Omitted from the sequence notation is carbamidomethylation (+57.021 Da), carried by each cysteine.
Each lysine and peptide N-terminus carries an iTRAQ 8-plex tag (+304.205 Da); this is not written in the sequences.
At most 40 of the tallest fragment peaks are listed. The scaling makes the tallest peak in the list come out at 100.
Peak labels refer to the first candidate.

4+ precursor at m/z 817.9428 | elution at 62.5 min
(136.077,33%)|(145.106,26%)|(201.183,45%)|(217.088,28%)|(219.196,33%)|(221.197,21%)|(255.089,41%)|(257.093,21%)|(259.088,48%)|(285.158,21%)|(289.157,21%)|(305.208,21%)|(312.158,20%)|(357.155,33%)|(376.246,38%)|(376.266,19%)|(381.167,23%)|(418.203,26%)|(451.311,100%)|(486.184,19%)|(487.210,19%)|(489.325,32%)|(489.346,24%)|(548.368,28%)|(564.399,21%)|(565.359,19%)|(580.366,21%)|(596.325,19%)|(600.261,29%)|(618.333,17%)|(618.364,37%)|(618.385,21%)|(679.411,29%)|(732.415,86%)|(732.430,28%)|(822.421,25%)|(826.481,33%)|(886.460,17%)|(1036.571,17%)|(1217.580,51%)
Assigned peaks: 451.311 [y1]; 564.399 [y2]; 679.411 [y3]; 826.481 [y4]; 376.246 [b1]; 489.325 [b2]; 618.385 [b3]; 732.415 [b4]; 1217.580 [b9]; 136.077 [Imm-Y]; 305.208 [cleaved tag]
Proposed sequence: AIENPGSDEIATTFSYLDTLFDLK
Match probability: 90%
Modifications: only the fixed ones; Chemical formula: C134[13C]14H230N32[15N]2O48; Share of listed intensity explained: 38%; Bond coverage: 9 of 23; Neutral mass: 3267.742 Da; Residues whose order the peaks leave open: P5-E9, I10-L20

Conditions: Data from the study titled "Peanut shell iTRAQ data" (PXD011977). The sample originates from Arachis hypogaea. Proteolysis: trypsin. Spectrometer: TripleTOF 5600.